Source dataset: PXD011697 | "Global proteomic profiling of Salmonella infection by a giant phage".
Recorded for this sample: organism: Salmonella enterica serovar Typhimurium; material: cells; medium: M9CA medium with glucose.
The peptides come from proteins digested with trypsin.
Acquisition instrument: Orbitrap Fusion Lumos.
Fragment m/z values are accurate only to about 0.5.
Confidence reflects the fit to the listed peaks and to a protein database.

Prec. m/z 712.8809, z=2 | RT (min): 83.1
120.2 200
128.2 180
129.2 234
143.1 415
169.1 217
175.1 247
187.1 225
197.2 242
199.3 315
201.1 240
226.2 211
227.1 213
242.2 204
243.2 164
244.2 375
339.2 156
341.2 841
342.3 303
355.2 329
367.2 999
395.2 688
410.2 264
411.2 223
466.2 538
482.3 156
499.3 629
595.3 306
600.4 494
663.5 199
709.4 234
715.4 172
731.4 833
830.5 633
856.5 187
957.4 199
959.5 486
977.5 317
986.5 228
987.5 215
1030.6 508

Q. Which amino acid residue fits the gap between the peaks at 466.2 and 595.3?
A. Spacing 129.1 -> glutamate (E), residue mass 129.0.

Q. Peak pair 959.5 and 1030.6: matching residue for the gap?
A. Taking the difference yields 71.1, in agreement with alanine (A), residue mass 71.0.

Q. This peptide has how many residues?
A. 14 residues.

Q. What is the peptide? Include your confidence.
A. (pyro)-QLGIAEVMTPGGIR
Confidence: high

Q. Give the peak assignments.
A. 175.1 y1 | 197.2 a2 | 367.2 a4 | 395.2 b4 | 466.2 b5 | 482.3 y5-NH3 | 499.3 y5 | 595.3 b6 | 600.4 y6 | 731.4 y7 | 830.5 y8 | 959.5 y9 | 1030.6 y10

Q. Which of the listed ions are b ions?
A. b4, b5 and b6.